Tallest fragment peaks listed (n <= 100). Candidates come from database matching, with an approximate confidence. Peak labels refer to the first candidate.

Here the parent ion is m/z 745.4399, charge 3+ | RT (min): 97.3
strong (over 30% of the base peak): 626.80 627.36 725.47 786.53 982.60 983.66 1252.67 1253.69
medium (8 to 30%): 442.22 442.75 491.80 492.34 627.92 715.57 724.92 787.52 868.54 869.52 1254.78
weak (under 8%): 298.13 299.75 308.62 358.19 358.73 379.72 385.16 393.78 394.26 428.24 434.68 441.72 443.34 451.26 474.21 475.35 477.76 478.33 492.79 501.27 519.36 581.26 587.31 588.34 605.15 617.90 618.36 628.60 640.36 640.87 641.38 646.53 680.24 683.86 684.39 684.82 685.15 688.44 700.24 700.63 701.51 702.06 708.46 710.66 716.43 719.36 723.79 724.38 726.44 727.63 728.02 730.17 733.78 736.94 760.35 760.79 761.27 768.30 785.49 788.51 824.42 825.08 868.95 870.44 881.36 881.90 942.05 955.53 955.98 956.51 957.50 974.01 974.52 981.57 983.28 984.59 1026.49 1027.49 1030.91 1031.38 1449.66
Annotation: 474.21: y4; 868.54: y8; 955.53: y9; 1252.67: y12; 626.80: y12²⁺; 724.92: y14²⁺; 519.36: b2; 715.57: b4; 786.53: b5; 393.78: b5²⁺; 442.22: b6²⁺; 982.60: b7; 491.80: b7²⁺; 640.87: b10²⁺; 684.39: b11²⁺; 974.52: b17²⁺; 617.90: y12-H2O²⁺; 501.27: b2-H2O; 716.43: b4 isotope; 787.52: b5 isotope
Best candidate: [TMTpro]-LTPVAPVPEASPALLDALR
P(correct): 99%
Other contenders: none found
Modified residues: a TMTpro tag on the N-terminus
Elemental formula: C96[13C]7H173N23[15N]2O29
Calculated monoisotopic mass: 2233.3007 Da
Matched intensity: 45%
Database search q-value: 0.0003
Source protein: 4-diphosphocytidyl-2-C-methyl-D-erythritol kinase (ispE, A0A291QA46)
Location: 188-206
Taxon: Streptomyces formicae

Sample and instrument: organism=Streptomyces formicae. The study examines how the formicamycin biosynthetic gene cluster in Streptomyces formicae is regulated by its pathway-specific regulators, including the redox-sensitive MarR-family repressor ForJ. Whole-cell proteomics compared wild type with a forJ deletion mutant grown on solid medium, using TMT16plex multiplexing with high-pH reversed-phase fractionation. Sample details: material: whole-cell biomass; medium: SFM agar; time: 5 days growth. Digestion: trypsin. For these measurements the instrument was Orbitrap Eclipse and fragmentation was done by CID. Expect fragment mass errors of up to 0.5 m/z.